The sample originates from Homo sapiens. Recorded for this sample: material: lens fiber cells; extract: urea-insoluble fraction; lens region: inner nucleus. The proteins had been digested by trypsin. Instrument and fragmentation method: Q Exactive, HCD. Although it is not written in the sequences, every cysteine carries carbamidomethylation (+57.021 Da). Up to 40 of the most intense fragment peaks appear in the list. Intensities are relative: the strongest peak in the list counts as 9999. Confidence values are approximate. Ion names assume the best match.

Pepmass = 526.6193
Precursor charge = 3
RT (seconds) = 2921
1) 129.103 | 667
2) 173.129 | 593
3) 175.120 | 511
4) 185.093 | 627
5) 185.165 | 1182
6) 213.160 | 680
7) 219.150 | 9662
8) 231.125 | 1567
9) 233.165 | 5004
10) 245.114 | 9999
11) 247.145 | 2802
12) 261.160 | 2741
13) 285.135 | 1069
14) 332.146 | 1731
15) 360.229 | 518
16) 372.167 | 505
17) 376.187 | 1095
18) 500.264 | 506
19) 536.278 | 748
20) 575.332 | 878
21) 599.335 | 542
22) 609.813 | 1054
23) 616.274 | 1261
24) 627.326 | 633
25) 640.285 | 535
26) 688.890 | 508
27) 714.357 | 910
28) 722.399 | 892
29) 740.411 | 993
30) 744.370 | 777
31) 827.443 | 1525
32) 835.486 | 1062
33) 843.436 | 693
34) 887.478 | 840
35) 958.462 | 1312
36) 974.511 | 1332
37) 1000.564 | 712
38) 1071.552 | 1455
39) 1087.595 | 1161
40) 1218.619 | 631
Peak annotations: y2 (245.11), y3 (332.15), y5 (616.27), y6 (744.37), y7 (843.44), y8 (958.46), y9 (1071.55), y9^2 (536.28), y10 (1218.62), y10^2 (609.81), b2 (247.15), b3 (360.23), a2 (219.15), internal SP (185.09), internal VI-28 (185.17), internal VI (213.16), internal IF-28 (233.17), internal IF (261.16), internal HF (285.14), internal HFS (372.17), internal FLD (376.19), internal KHFS (500.26)
ID: FVIFLDVKHFSPE
Match confidence: 0.99
PTMs: none
Molecular formula: C78H112N16O19
Calculated monoisotopic mass: 1576.8290 Da
Precursor error: +4.5 ppm
Cleavages seen: 9 of 12
Source protein: Alpha-crystallin A chain (CRYAA, P02489)
Measured neutral mass: 1576.836 Da